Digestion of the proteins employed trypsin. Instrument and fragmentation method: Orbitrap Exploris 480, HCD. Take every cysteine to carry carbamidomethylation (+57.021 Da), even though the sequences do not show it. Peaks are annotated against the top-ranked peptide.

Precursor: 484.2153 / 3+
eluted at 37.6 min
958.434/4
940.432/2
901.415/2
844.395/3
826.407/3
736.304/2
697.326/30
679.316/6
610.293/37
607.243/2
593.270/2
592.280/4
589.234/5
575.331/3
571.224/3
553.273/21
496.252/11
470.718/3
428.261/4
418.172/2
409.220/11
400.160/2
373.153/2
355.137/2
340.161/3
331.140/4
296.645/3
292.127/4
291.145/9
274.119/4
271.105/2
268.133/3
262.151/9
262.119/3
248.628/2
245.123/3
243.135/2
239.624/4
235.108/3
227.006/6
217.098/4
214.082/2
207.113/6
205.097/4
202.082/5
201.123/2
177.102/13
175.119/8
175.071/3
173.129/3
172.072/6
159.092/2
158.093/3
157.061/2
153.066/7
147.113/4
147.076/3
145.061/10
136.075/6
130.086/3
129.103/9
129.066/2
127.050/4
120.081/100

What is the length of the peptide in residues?
Length: 16 residues.

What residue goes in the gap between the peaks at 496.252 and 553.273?
Between the peaks lies a gap of 57.021, matching glycine (G), for which the residue mass is 57.021.

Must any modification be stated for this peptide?
No, none.

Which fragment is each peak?
immonium F 120.081; y6 610.293; y7 697.326; y5 553.273; internal GF-CO 177.102; y4 496.252; y3 409.220; internal SG 145.061; y2 262.151; y1 175.119; b3 172.072; y7-H2O 679.316; internal FS-CO 207.113; internal SGG 202.082; b8-H2O 589.234; y6-H2O 592.280; internal GFS-H2O 274.119; y10 958.434; y4-H2O++ 239.624; internal SG-H2O 127.050; internal GF 205.097; internal GFS 292.127; internal FS-H2O 217.098; internal SS 175.071; y5-H2O++ 268.133; internal FS 235.108; y10-H2O++ 470.718; y6-H2O++ 296.645; internal SS-CO 147.076; y2-NH3 245.123; y7-H2O++ 340.161; y8 844.395; y1-NH3 158.093; internal GGF 262.119; internal SS-H2O 157.061; y10-H2O 940.432; b9-H2O 736.304; b8 607.243; y6-NH3 593.270; y4++ 248.628; y9 901.415

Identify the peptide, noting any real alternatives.
GGGFSSGGFSGGSFSR
Reliability: confident
Alternative assignments: none

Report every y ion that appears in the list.
y1, y2, y3, y4, y5, y6, y7, y8, y9 and y10.

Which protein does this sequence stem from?
Keratin, type I cytoskeletal 10 (KRT10, P13645), residues 44 to 59.

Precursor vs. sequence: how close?
m/z (calc) = 484.2164; error = -2.2 ppm.

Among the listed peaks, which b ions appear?
b3 and b8.